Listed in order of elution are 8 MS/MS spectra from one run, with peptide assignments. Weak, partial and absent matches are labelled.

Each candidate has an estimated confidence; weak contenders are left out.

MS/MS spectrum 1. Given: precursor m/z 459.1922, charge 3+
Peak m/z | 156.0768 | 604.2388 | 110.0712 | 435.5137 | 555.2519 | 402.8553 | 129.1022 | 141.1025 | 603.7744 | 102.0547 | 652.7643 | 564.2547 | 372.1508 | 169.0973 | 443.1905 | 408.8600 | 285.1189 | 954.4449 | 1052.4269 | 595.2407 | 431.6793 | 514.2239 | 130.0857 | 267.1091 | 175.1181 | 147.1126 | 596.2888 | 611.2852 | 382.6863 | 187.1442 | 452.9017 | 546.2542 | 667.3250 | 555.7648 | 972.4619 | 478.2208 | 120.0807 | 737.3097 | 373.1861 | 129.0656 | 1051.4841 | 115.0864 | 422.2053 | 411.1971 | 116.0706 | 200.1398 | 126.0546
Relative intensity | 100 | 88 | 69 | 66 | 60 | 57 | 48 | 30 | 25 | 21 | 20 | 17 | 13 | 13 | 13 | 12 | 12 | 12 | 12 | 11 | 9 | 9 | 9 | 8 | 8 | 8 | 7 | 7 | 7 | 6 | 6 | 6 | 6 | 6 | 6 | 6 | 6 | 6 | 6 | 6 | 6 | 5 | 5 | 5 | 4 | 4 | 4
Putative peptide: APSERS(+79.97)GPAASEH
Match confidence: 0.80
Alternatives: APS(+79.97)ERSGPAASEH [0.20]
Protein match: Segment polarity protein dishevelled homolog DVL-3 (DVL3, Q92997); Protein's organism: Homo sapiens
Ion assignments, assuming the first: 156.0768 y1 | 604.2388 y11++ | 110.0712 imm. H | 435.5137 y12+++ | 555.2519 y11-H3PO4++ | 141.1025 a2 | 603.7744 y12-H3PO4++ | 102.0547 imm. E | 652.7643 y12++ | 372.1508 y3 | 169.0973 b2 | 443.1905 y4 | 285.1189 y2 | 595.2407 y11-H2O++ | 431.6793 b8++ | 514.2239 y5 | 267.1091 y2-H2O | 611.2852 y6 | 382.6863 b8-H3PO4++ | 667.3250 b7-H3PO4 | 737.3097 y8-H3PO4

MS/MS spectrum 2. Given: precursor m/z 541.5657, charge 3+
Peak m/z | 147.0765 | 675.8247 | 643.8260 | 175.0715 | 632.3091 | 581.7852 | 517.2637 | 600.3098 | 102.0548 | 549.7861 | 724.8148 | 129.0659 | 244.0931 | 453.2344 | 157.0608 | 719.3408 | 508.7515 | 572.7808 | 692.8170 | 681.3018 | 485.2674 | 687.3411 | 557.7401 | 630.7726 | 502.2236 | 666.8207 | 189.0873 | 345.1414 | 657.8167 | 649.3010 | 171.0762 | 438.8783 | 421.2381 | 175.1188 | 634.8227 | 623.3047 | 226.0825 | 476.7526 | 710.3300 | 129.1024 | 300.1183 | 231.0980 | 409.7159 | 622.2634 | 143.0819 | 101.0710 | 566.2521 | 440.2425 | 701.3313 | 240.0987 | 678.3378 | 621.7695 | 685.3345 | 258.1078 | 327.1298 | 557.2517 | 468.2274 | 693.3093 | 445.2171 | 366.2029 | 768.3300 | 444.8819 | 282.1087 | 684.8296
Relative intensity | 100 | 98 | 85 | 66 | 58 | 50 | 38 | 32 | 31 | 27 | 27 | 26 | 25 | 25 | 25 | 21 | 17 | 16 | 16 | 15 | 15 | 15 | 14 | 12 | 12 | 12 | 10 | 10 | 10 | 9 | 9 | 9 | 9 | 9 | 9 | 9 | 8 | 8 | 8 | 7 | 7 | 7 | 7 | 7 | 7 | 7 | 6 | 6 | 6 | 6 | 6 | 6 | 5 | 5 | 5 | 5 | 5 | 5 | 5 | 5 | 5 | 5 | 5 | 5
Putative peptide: SSSTEQSSAS(+79.97)RLM(+15.99)R
Match confidence: 0.70
Alternatives: SSSTEQSS(+79.97)ASRLM(+15.99)R [0.25]
Protein match: Segment polarity protein dishevelled homolog DVL-3 (DVL3, Q92997); Protein's organism: Homo sapiens
Ion assignments, assuming the first: 147.0765 a2 | 675.8247 y12-H3PO4++ | 175.0715 b2 | 632.3091 y11-H3PO4++ | 581.7852 y10-H3PO4++ | 517.2637 y9-H3PO4++ | 102.0548 imm. E | 724.8148 y12++ | 244.0931 b3-H2O | 453.2344 y8-H3PO4++ | 157.0608 b2-H2O | 719.3408 y13-H3PO4++ | 692.8170 y12-CH4SO++ | 681.3018 y11++ | 557.7401 y9-NH3++ | 630.7726 y10++ | 502.2236 y8++ | 189.0873 int. ST | 345.1414 b4-H2O | 649.3010 y11-CH4SO++ | 171.0762 int. ST-H2O | 175.1188 y1 | 231.0980 int. TE | 409.7159 y7-H3PO4++ | 622.2634 y10-NH3++ | 101.0710 imm. Q | 566.2521 y9++ | 240.0987 int. EQ-H2O | 621.7695 y10-H2O++ | 258.1078 int. EQ | 557.2517 y9-H2O++ | 366.2029 y6-H3PO4++ | 768.3300 y13++

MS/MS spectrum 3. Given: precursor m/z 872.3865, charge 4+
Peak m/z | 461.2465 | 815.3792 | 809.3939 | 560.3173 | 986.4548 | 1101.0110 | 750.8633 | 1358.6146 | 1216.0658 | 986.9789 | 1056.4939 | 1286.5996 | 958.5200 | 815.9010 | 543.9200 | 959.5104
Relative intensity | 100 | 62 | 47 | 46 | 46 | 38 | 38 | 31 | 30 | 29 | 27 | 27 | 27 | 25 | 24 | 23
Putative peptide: SRPPSFHPHAGGGSQENLDNDTETDS(+79.97)LVSAQR
Match confidence: 0.30
Alternatives: SRPPSFHPHAGGGSQENLDNDTET(+79.97)DSLVSAQR [0.20]; SRPPSFHPHAGGGSQENLDNDT(+79.97)ETDSLVSAQR [0.10]
Ion assignments, assuming the first: 461.2465 y4 | 815.3792 b16++ | 809.3939 b7 | 560.3173 y5 | 986.4548 b19++ | 1101.0110 b21++ | 750.8633 b15++ | 543.9200 b16+++

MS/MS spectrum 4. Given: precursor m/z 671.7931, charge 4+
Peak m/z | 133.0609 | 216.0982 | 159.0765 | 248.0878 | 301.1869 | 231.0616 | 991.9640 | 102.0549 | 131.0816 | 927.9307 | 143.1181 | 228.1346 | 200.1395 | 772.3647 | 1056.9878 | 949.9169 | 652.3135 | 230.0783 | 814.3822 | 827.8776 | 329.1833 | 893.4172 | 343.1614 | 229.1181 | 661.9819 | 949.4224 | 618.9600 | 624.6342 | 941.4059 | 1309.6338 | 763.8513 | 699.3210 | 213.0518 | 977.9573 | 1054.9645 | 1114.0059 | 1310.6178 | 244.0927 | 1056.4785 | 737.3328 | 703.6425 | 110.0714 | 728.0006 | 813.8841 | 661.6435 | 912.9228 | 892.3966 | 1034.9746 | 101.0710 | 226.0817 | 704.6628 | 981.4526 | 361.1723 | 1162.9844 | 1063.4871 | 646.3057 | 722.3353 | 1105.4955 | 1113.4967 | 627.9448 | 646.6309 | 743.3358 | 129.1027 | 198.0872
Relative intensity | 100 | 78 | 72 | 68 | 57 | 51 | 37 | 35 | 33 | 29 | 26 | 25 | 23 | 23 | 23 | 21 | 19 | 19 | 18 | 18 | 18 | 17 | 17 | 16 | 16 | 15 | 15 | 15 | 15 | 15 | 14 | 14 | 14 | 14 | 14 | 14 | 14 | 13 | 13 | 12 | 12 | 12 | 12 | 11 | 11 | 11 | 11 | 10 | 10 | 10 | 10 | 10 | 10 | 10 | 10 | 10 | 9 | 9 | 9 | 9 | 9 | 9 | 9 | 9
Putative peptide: TGGIGDSRPPSFHPHAGGGS(+79.97)QENLDN
Match confidence: 0.85
Alternatives: -
Molecular formula: C108H163N36O43P; Calculated monoisotopic mass: 2683.1412 Da; Protein match: Segment polarity protein dishevelled homolog DVL-3 (DVL3, Q92997); Protein's organism: Homo sapiens
Ion assignments: 133.0609 y1 | 216.0982 b3 | 159.0765 b2 | 248.0878 y2 | 301.1869 a4 | 231.0616 y2-NH3 | 991.9640 b21-H3PO4++ | 102.0549 imm. E | 131.0816 a2 | 927.9307 b20-H3PO4++ | 228.1346 int. NL | 200.1395 int. NL-CO | 772.3647 b15++ | 1056.9878 b22-H3PO4++ isotope | 230.0783 y2-H2O | 827.8776 b17-NH3++ | 329.1833 b4 | 893.4172 b19++ | 343.1614 y3-H2O | 229.1181 int. LD | 1309.6338 b13 | 763.8513 b15-NH3++ | 1114.0059 b23-H3PO4++ isotope | 244.0927 int. EN | 1056.4785 b22-H3PO4++ | 110.0714 imm. H | 101.0710 imm. Q | 226.0817 int. EN-H2O | 361.1723 y3 | 646.3057 b13-H2O++ | 1113.4967 b23-H3PO4++ | 198.0872 b3-H2O

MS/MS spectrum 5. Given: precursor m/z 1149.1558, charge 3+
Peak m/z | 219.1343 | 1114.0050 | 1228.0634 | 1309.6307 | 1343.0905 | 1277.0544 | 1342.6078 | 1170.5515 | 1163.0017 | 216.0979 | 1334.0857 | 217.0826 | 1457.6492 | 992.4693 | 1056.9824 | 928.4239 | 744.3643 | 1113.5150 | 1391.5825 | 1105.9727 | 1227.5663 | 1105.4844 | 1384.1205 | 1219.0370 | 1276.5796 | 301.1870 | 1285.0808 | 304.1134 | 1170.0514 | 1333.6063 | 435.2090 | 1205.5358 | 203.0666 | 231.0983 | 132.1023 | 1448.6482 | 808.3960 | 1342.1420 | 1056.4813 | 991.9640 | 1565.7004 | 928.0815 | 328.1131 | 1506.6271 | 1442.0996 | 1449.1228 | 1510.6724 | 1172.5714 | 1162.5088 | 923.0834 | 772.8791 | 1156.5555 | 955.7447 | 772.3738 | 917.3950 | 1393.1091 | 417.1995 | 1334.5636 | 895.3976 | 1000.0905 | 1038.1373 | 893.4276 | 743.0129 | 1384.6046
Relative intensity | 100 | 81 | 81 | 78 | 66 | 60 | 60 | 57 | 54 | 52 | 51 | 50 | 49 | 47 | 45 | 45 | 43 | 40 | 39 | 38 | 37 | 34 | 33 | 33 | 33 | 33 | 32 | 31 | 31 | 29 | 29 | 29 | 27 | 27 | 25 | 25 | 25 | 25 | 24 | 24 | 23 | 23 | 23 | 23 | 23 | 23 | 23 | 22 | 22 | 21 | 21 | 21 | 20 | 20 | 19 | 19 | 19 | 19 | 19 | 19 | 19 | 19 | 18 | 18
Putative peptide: TGGIGDSRPPSFHPHAGGGS(+79.97)QENLDNDTETDSL
Match confidence: 0.90
Alternatives: -
Molecular formula: C138H210N43O59P; Calculated monoisotopic mass: 3444.4492 Da; Protein match: Segment polarity protein dishevelled homolog DVL-3 (DVL3, Q92997); Protein's organism: Homo sapiens
Ion assignments: 219.1343 y2 | 1228.0634 b25-H3PO4++ isotope | 1309.6307 b13 | 1170.5515 b24-H3PO4++ isotope | 216.0979 b3 | 992.4693 b21-H3PO4++ isotope | 1056.9824 b22-H3PO4++ isotope | 744.3643 b8 | 1113.5150 b23-H3PO4++ | 1227.5663 b25-H3PO4++ | 1105.4844 b22++ | 1219.0370 b24++ | 304.1134 int. TDS | 1170.0514 b24-H3PO4++ | 435.2090 y4 | 132.1023 y1 | 1056.4813 b22-H3PO4++ | 991.9640 b21-H3PO4++ | 1172.5714 b12 | 772.8791 b15++ isotope | 772.3738 b15++ | 417.1995 y4-H2O | 893.4276 b19++

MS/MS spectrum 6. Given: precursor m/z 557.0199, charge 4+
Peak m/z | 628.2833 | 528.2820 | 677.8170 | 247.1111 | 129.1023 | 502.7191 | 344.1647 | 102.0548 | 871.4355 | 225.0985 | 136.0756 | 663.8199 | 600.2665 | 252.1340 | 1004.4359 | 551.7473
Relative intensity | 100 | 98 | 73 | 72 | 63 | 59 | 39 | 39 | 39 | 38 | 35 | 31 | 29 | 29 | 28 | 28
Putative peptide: SHHTHPSYGPPGVPPLYGPPM
Match confidence: 0.90
Alternatives: -
Molecular formula: C103H145N27O27S; Calculated monoisotopic mass: 2224.0524 Da; Protein match: Segment polarity protein dishevelled homolog DVL-3 (DVL3, Q92997); Protein's organism: Homo sapiens
Ion assignments: 628.2833 b12++ | 528.2820 int. PPLYG | 677.8170 b13++ | 247.1111 y2 | 502.7191 b9++ | 344.1647 y3 | 871.4355 y8 | 225.0985 b2 | 136.0756 imm. Y | 600.2665 b5 | 252.1340 int. GPP | 1004.4359 b9

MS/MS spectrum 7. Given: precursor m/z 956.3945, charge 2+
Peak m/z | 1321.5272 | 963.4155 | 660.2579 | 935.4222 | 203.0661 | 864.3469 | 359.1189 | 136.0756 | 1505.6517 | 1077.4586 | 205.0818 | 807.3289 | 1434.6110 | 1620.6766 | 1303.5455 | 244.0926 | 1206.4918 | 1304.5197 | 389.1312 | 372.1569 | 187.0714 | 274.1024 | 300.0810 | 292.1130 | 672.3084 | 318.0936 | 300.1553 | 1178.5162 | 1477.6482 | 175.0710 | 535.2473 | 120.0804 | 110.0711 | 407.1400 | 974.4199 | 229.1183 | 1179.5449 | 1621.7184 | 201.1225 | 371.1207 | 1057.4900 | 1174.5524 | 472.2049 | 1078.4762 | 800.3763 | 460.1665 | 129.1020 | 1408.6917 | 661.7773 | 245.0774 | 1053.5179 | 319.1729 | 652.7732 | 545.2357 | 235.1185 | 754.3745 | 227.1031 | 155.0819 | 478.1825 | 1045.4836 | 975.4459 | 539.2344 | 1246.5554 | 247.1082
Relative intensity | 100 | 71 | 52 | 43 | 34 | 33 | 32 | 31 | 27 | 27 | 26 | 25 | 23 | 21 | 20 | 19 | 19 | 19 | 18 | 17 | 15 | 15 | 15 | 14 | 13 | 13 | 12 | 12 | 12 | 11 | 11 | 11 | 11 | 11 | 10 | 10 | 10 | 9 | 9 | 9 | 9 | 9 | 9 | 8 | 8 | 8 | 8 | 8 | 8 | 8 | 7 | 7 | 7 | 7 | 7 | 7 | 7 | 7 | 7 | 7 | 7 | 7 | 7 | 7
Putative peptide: GDRSEDFGVNEDLADSDA
Match confidence: 0.99
Alternatives: -
Molecular formula: C76H114N22O36; Calculated monoisotopic mass: 1910.7766 Da; Protein match: Annexin A1 (ANXA1, P04083); Protein's organism: Homo sapiens
Ion assignments: 1321.5272 b12 | 963.4155 b9 | 660.2579 b6 | 935.4222 a9 | 203.0661 int. DS | 864.3469 b8 | 359.1189 int. NED | 1505.6517 b14 | 1077.4586 b10 | 205.0818 y2 | 807.3289 b7 | 1434.6110 b13 | 1620.6766 b15 | 244.0926 int. NE | 1206.4918 b11 | 389.1312 y4-H2O | 187.0714 y2-H2O | 274.1024 y3-H2O | 300.0810 int. DSD-H2O | 292.1130 y3 | 318.0936 int. DSD | 300.1553 int. DLA | 1477.6482 a14 | 175.0710 int. DS-CO | 120.0804 imm. F | 407.1400 y4 | 229.1183 int. DL | 201.1225 int. DL-CO | 472.2049 int. NEDL | 460.1665 y5-H2O | 245.0774 int. ED | 545.2357 b5 | 478.1825 y5 | 539.2344 b10++

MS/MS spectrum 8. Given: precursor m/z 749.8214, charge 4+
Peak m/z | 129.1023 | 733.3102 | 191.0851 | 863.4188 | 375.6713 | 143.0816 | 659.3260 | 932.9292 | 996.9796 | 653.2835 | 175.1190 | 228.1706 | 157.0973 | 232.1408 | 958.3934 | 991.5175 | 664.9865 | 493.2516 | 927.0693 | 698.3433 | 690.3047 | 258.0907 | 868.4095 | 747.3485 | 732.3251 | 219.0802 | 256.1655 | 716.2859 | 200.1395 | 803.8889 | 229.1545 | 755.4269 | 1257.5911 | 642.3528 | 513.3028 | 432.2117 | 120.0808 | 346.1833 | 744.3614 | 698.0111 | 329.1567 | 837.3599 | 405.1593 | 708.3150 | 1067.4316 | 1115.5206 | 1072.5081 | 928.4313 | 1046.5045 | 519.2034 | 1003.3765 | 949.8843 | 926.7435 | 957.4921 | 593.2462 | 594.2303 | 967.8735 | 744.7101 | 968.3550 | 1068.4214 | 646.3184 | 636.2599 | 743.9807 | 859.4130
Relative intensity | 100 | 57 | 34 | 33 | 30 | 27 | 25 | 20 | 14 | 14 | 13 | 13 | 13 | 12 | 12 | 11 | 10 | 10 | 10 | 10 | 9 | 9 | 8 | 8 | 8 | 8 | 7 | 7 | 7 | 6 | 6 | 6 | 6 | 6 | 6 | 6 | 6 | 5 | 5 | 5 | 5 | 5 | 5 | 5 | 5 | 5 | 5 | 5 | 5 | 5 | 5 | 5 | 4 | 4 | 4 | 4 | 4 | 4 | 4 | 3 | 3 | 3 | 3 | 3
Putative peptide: SMDDDFGVVKEEISDDNAKLPC(+57.02)FNGR with a calcium ion in place of two protons (+37.947 Da); the site is not settled
Match confidence: 0.90
Alternatives: -
Protein match: Segment polarity protein dishevelled homolog DVL-3 (DVL3, Q92997); Protein's organism: Homo sapiens
Ion assignments: 129.1023 int. GV-CO | 733.3102 y6-NH3 | 191.0851 a2 | 863.4188 y7 | 375.6713 y6++ | 932.9292 y16++ | 996.9796 y17++ | 653.2835 y5 | 175.1190 y1 | 228.1706 int. VK | 157.0973 int. GV | 232.1408 y2 | 991.5175 y8 | 664.9865 y17+++ | 493.2516 y4 | 698.3433 y18+++ isotope | 258.0907 int. PC(+57.02) | 868.4095 y15++ | 747.3485 y13++ | 219.0802 b2 | 256.1655 int. GVV | 200.1395 int. AK | 803.8889 y14++ | 432.2117 y7++ | 120.0808 imm. F | 346.1833 y3 | 698.0111 y18+++ | 329.1567 y3-NH3 | 405.1593 int. PC(+57.02)F | 1067.4316 b19++ | 1046.5045 y18++ | 519.2034 int. PC(+57.02)FN | 1003.3765 b18++ | 926.7435 y24+++ | 967.8735 b17++ | 646.3184 y11++ | 636.2599 y5-NH3 | 859.4130 y15-H2O++

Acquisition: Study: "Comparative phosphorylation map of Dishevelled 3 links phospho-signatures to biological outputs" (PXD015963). Species of origin: Homo sapiens. Sample details: strain: HEK293T; material: cells, anti-FLAG immunoprecipitate (DVL3 gel band); genotype: FLAG-DVL3 overexpression; treatment: control (empty vector pcDNA3); extract: TiO2 phosphopeptide enrichment. Digestion protease: trypsin. The peptide ions were fragmented by HCD; the mass spectrometer was LTQ Orbitrap Elite.